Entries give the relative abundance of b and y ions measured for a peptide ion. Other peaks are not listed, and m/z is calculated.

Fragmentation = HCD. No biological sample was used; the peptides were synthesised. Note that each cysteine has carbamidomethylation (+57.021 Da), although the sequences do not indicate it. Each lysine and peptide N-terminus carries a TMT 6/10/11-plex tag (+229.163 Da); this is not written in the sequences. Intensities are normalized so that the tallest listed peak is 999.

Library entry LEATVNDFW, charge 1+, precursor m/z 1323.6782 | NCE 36
m_z 472.297, ab 999, ion b2
m_z 644.382, ab 869, ion b4
m_z 543.334, ab 759, ion b3
m_z 972.520, ab 599, ion b7
m_z 343.254, ab 490, ion b1
m_z 743.450, ab 190, ion b5
m_z 857.493, ab 160, ion b6
m_z 1119.588, ab 60, ion b8
m_z 205.097, ab 30, ion y1
m_z 352.166, ab 30, ion y2

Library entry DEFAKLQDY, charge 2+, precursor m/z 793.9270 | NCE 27
m_z 703.390, ab 999, ion b8(2+)
m_z 645.877, ab 187, ion b7(2+)
m_z 525.305, ab 125, ion b5(2+)
m_z 581.847, ab 125, ion b6(2+)
m_z 345.197, ab 62, ion b1
m_z 474.240, ab 62, ion b2
m_z 1113.614, ab 62, ion y7
m_z 1242.657, ab 62, ion y8

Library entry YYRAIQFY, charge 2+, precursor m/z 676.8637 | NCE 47
m_z 393.234, ab 999, ion b1
m_z 556.297, ab 584, ion b2
m_z 182.081, ab 400, ion y1
m_z 329.150, ab 138, ion y2
m_z 392.221, ab 123, ion b4(2+)
m_z 712.398, ab 108, ion b3
m_z 797.430, ab 77, ion y6
m_z 896.519, ab 61, ion b5
m_z 448.763, ab 46, ion b5(2+)
m_z 512.792, ab 46, ion b6(2+)
m_z 960.494, ab 46, ion y7
m_z 783.435, ab 31, ion b4

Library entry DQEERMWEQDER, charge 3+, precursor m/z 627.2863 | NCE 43
m_z 304.162, ab 999, ion y2
m_z 175.119, ab 490, ion y1
m_z 345.197, ab 210, ion b1
m_z 602.298, ab 160, ion b3
m_z 473.256, ab 140, ion b2
m_z 731.341, ab 100, ion b4
m_z 862.369, ab 100, ion y6
m_z 444.225, ab 90, ion b5(2+)
m_z 676.290, ab 90, ion y5
m_z 667.306, ab 80, ion b8(2+)
m_z 788.849, ab 80, ion b10(2+)
m_z 547.247, ab 60, ion y4
m_z 993.409, ab 50, ion y7
m_z 419.188, ab 30, ion y3
m_z 509.745, ab 30, ion b6(2+)
m_z 602.785, ab 30, ion b7(2+)
m_z 639.780, ab 30, ion y9(2+)
m_z 768.331, ab 30, ion y11(2+)
m_z 853.370, ab 10, ion b11(2+)

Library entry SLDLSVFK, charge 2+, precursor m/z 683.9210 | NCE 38
m_z 545.313, ab 999, ion b3
m_z 376.276, ab 609, ion y1
m_z 523.344, ab 480, ion y2
m_z 745.429, ab 420, ion b5
m_z 317.202, ab 380, ion b1
m_z 822.529, ab 370, ion y5
m_z 709.445, ab 330, ion y4
m_z 430.286, ab 270, ion b2
m_z 844.498, ab 250, ion b6
m_z 658.397, ab 230, ion b4
m_z 622.413, ab 180, ion y3
m_z 937.556, ab 170, ion y6
m_z 1050.640, ab 100, ion y7
m_z 991.566, ab 90, ion b7

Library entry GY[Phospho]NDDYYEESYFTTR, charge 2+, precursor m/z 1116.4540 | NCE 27
m_z 874.318, ab 999, ion b5
m_z 1358.590, ab 679, ion y10
m_z 759.291, ab 599, ion b4
m_z 175.119, ab 380, ion y1
m_z 1473.617, ab 370, ion y11
m_z 774.378, ab 360, ion y6
m_z 903.421, ab 280, ion y7
m_z 1037.381, ab 270, ion b6
m_z 1458.530, ab 250, ion b9
m_z 1200.445, ab 220, ion b7
m_z 524.283, ab 200, ion y4
m_z 1032.463, ab 190, ion y8
m_z 1329.487, ab 190, ion b8
m_z 1195.527, ab 170, ion y9
m_z 377.214, ab 160, ion y3
m_z 687.346, ab 120, ion y5
m_z 276.167, ab 100, ion y2
m_z 644.264, ab 100, ion b3
m_z 287.192, ab 90, ion b1
m_z 530.221, ab 80, ion b2
m_z 1855.694, ab 80, ion b12

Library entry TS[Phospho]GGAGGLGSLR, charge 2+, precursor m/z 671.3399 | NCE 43
m_z 175.119, ab 999, ion y1
m_z 331.218, ab 330, ion b1
m_z 844.464, ab 280, ion y10
m_z 659.383, ab 130, ion y7
m_z 288.203, ab 120, ion y2
m_z 432.257, ab 120, ion y4
m_z 797.339, ab 110, ion b7
m_z 730.421, ab 80, ion y8
m_z 787.442, ab 80, ion y9
m_z 602.362, ab 70, ion y6
m_z 375.235, ab 50, ion y3
m_z 545.341, ab 50, ion y5
m_z 612.259, ab 50, ion b4
m_z 498.216, ab 30, ion b2
m_z 683.296, ab 30, ion b5
m_z 555.238, ab 20, ion b3
m_z 740.318, ab 10, ion b6

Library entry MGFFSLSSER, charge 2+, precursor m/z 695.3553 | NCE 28
m_z 175.119, ab 999, ion y1
m_z 361.211, ab 839, ion b1
m_z 1029.500, ab 559, ion y9
m_z 1215.592, ab 549, ion b9
m_z 912.485, ab 320, ion b6
m_z 999.517, ab 310, ion b7
m_z 565.301, ab 270, ion b3
m_z 799.401, ab 250, ion b5
m_z 825.410, ab 220, ion y7
m_z 712.369, ab 210, ion b4
m_z 678.342, ab 170, ion y6
m_z 418.232, ab 140, ion b2
m_z 1086.549, ab 110, ion b8
m_z 972.479, ab 100, ion y8
m_z 478.226, ab 90, ion y4
m_z 391.194, ab 70, ion y3
m_z 591.310, ab 60, ion y5
m_z 304.162, ab 50, ion y2

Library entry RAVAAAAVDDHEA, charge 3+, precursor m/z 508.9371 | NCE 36
m_z 585.327, ab 999, ion b10(2+)
m_z 527.814, ab 260, ion b9(2+)
m_z 420.766, ab 190, ion b7(2+)
m_z 385.248, ab 80, ion b6(2+)
m_z 470.301, ab 80, ion b8(2+)
m_z 349.729, ab 40, ion b5(2+)
m_z 840.525, ab 40, ion b7
m_z 356.156, ab 30, ion y3
m_z 314.211, ab 20, ion b4(2+)
m_z 471.183, ab 20, ion y4
m_z 586.210, ab 20, ion y5
m_z 653.857, ab 20, ion b11(2+)
m_z 769.488, ab 20, ion b6
m_z 1169.648, ab 20, ion b10
m_z 698.451, ab 10, ion b5